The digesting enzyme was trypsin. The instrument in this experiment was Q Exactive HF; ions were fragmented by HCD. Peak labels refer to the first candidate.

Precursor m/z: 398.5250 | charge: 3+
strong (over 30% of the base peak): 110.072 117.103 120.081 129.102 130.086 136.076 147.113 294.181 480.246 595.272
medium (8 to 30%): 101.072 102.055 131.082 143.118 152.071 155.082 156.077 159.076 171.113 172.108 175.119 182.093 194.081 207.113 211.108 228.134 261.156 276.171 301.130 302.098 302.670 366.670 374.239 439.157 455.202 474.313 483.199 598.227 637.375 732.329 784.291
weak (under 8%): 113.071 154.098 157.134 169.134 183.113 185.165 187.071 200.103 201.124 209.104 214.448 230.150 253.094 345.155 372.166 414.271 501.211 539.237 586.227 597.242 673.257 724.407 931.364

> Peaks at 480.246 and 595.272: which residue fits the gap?
Peak-to-peak difference 115.026; matches asparagine (N) with deamidation, residue mass 115.027.

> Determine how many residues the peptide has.
A total of 10 residues.

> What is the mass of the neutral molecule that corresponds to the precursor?
1192.553 Da [(m/z − 1.00728) × 3].

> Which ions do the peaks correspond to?
y1 147.113 | y2 294.181 | y4 480.246 | y5 595.272 | y6 732.329 | y6^2 366.670 | b2 228.134 | y1-18 129.102 | y1-17 130.086 | y2-18 276.171 | b2-17 211.108 | internal GE-28 159.076 | internal GE 187.071 | internal HN(deam) 253.094 | internal YH 301.130 | internal N(deam)GE 302.098 | internal AYH 372.166 | internal HN(deam)GE 439.157 | E immonium 102.055 | H immonium 110.072 | F immonium 120.081 | Y immonium 136.076

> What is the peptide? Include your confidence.
LNAYHN(deam)GEFK (prob. 99%)